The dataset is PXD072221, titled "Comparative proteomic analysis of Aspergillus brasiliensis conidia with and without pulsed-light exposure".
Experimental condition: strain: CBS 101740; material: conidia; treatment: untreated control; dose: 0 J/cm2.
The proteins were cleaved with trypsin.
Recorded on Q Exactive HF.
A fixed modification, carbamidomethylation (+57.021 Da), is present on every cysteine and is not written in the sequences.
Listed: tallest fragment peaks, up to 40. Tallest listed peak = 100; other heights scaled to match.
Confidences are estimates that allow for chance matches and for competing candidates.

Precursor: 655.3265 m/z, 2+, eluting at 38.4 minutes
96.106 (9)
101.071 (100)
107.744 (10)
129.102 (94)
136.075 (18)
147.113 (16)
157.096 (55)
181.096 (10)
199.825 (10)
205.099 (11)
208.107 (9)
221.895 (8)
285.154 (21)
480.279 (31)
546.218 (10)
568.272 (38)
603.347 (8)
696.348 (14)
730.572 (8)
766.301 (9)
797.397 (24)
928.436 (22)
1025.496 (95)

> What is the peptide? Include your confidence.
{"GVQPMTTDYGIK": "firm, 99%"}

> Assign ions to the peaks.
immonium Q 101.071, a2 129.102, immonium Y 136.075, y1 147.113, b2 157.096, b3 285.154, y4 480.279, PMTTD internal 546.218, y10-H2O^2 568.272, y6 696.348, y7 797.397, y8 928.436, y9 1025.496

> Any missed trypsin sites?
No missed sites.

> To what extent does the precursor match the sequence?
A theoretical m/z of 655.3265 puts the error at 0.0 ppm.

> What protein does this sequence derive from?
Catalase (ASPBRDRAFT_35995, A0A1L9UYS1), residues 24 to 35.